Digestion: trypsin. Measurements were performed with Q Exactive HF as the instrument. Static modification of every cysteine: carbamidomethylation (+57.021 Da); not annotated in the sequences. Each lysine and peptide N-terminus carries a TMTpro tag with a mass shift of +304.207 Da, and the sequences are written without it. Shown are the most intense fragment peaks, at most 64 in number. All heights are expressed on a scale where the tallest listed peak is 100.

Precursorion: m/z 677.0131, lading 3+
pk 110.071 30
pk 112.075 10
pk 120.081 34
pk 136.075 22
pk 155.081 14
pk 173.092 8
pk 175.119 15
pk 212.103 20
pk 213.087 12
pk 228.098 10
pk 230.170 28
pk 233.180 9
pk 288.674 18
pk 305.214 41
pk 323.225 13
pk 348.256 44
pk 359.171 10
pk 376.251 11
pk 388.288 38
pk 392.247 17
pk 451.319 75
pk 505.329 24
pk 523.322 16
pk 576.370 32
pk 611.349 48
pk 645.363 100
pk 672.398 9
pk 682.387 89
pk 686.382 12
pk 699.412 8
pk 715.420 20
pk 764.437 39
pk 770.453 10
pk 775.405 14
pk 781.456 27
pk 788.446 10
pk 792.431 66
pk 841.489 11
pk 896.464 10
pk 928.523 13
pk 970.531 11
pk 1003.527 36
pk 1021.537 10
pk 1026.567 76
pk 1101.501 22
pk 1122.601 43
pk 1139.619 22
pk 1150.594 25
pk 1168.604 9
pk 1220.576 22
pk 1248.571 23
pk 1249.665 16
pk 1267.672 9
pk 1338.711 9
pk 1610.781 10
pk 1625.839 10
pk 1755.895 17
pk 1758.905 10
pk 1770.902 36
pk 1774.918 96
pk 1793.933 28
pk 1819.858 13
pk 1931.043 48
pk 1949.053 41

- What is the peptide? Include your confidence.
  {"RDS[Phospho]FPNFVACK": "99%"}

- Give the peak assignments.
  120.081,Imm-F
212.103,int. PN
288.674,b2^2+
305.214,tag ion
359.171,int. FPN
451.319,y1
611.349,y2
645.363,b3-98
682.387,y3
781.456,y4
792.431,b4-98
928.523,y5
1003.527,b6-98
1101.501,b6
1122.601,y7-17
1139.619,y7
1150.594,b7-98
1220.576,a7
1248.571,b7
1249.665,b8-98

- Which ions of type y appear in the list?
  y1, y2, y3, y4, y5 and y7.